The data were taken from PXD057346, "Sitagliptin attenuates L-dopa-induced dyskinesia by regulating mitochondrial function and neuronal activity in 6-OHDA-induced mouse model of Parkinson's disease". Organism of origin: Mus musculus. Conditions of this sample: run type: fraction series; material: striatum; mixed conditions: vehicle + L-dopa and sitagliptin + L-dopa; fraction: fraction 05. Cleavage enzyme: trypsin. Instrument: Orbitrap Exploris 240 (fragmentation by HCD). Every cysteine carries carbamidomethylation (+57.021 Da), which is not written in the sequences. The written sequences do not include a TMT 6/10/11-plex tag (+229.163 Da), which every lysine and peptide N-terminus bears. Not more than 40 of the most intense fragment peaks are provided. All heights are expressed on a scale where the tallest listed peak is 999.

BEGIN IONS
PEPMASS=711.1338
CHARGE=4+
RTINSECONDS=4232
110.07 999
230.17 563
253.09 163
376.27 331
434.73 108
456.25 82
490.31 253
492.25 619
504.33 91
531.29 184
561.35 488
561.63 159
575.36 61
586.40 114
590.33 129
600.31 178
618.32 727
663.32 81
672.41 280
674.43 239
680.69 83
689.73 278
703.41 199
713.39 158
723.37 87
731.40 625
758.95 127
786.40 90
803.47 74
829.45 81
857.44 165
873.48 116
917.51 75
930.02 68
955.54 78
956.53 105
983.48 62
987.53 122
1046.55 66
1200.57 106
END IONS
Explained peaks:
376.27: y1
490.31: y2
561.35: y3
674.43: y4
803.47: y5
917.51: y6
1046.55: y7
758.95: y9^2+
873.48: y11^2+
930.02: y12^2+
987.53: y13^2+
531.29: b3
618.32: b4
731.40: b5
434.73: b6^2+
983.48: b7
492.25: b7^2+
663.32: b10^2+
561.63: b11^3+
723.37: b15^3+
600.31: b4-18
713.39: b5-18
590.33: a4
703.41: a5
253.09: internal HD
110.07: imm(H)
230.17: cleaved tag
Ranked matches:
#1 EATSIHDLNDKLENELANK 0.99
Calculated mass: 2840.5488 Da | Error: -15.0 ppm | Intensity explained: 81% | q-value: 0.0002 | Protein match: Liprin-alpha 4 (Ppfia4, B8QI36) | Protein positions: 311-329 | Observed mass: 2840.506 Da | Stretches of unproven order: E1-T3, N9-D10